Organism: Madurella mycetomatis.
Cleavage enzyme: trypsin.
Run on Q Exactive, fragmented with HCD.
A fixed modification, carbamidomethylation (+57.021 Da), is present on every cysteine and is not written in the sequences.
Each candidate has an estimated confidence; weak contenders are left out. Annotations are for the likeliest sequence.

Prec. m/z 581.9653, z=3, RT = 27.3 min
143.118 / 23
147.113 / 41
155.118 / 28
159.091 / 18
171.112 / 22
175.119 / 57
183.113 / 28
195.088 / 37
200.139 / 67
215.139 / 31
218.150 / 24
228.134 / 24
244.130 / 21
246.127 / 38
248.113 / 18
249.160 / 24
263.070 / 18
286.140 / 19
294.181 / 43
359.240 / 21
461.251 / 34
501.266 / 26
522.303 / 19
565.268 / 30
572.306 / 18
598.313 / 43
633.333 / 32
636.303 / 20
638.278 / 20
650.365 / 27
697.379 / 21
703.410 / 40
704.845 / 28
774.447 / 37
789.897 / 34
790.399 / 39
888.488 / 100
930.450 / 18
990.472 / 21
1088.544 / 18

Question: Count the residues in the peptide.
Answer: It has 15 residues.

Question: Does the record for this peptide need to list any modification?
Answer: No, there is none to report.

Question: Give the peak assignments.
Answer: 147.113 (y1 +K), 218.150 (y2 +A), 461.251 (y4 +GW), 598.313 (y5 +H), 697.379 (y6 +V), 1088.544 (y9 +VEY), 228.134 (b2 +NL), 200.139 (a2), 159.091 (immonium W)

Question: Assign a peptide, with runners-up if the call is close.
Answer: NLANDKVEYVHGWAK (confidence 0.99)

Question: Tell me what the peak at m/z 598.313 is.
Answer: That peak, m/z 598.313, is y5: the last 5 residues (HGWAK), charge 1+.

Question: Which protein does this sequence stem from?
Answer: Glutathione reductase (MMYC01_201999, A0A175WHE1), residues 106 to 120.

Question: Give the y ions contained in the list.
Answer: y1, y2, y4, y5, y6 and y9.

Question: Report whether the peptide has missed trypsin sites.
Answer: The number of missed sites is 1: after K6.